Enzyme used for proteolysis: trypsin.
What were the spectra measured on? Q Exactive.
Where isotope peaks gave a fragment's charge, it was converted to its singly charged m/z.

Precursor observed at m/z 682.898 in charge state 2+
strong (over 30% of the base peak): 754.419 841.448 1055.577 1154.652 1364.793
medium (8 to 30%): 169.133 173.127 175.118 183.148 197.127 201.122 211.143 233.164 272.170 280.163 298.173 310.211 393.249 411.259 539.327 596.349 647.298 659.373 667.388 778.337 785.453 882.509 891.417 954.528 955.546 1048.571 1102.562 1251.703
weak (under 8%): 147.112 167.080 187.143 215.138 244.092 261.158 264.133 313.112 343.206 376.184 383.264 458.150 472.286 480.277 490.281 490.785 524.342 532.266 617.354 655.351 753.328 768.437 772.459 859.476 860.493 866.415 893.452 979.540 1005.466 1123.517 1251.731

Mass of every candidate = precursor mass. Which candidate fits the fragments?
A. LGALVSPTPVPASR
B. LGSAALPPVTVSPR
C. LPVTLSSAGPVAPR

Answer: C

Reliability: 99%
Peak annotations: y9 at 841.448; y11 at 1055.577; y8 at 754.419; y12 at 1154.652; y10 at 954.528; y13 at 1251.703; b2 at 211.143; y7 at 667.388; y6 at 596.349; b4 at 411.259; int. PVT at 298.173; b4-18 at 393.249; int. PV-28 at 169.133; int. PV at 197.127; a2 at 183.148; y2 at 272.170; y1 at 175.118; y5 at 539.327; int. PVT-18 at 280.163; int. VT at 201.122; int. VT-28 at 173.127; b3 at 310.211; y3 at 343.206; a4 at 383.264; b5 at 524.342; int. TL-28 at 187.143; int. TL at 215.138; y13-18(2+) at 617.354